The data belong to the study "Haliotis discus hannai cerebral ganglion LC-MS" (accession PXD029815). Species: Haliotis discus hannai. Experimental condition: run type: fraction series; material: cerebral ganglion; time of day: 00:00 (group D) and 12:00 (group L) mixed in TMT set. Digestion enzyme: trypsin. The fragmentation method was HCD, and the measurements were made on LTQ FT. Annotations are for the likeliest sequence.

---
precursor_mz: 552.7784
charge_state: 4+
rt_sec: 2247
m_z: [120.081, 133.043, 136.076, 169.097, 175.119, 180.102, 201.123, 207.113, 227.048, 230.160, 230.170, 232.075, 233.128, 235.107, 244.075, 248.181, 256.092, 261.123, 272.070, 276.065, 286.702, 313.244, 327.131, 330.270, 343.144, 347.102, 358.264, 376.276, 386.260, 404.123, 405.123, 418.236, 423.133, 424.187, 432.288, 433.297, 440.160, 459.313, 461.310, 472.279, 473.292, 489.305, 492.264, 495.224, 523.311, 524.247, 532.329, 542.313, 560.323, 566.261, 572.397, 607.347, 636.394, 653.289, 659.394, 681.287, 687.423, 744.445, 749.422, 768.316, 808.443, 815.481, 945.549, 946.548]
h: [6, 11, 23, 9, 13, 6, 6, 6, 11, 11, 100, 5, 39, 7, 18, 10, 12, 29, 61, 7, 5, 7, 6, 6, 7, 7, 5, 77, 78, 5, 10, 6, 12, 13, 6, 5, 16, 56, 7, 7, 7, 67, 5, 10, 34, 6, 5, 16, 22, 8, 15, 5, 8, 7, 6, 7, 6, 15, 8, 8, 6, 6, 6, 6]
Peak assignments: 376.28 -> y1 +K[TMT6plex] | 523.31 -> y2 +M[Oxidation] | 636.39 -> y3 +L | 808.44 -> y5 +GD | 489.31 -> b2 +MK[TMT6plex] | 749.42 -> b4 +PY | 492.26 -> b6++ +YA | 358.26 -> y1-H2O | 459.31 -> y2-CH4SO | 572.40 -> y3-CH4SO | 687.42 -> y4-CH4SO | 744.45 -> y5-CH4SO | 815.48 -> y6-CH4SO | 472.28 -> b2-NH3 | 461.31 -> a2 | 347.10 -> internal ADC[Carbamidomethyl] | 404.12 -> internal DC[Carbamidomethyl]AG | 424.19 -> internal PYY | 495.22 -> internal PYYA | 566.26 -> internal PYYAA | 681.29 -> internal PYYAAD | 133.04 -> imm C(cam) | 136.08 -> imm Y | 230.17 -> intact tag
Peptide call: MK[TMT6plex]PYYAADC[Carbamidomethyl]AGDLM[Oxidation]K[TMT6plex], probability 99%
Modified residues: a TMT 6/10/11-plex tag on K2, carbamidomethylation on C9, oxidation on M14 and a TMT 6/10/11-plex tag on K15 | Molecular formula: C91[13C]8H156N20[15N]2O28S3 | Theoretical neutral mass: 2207.0831 Da | Error: +0.6 ppm | Protein: Hemocyanin type 1 (A0A7R6RYX0) | Position in protein: 3147-3161 | Precursor neutral mass: 2207.084 Da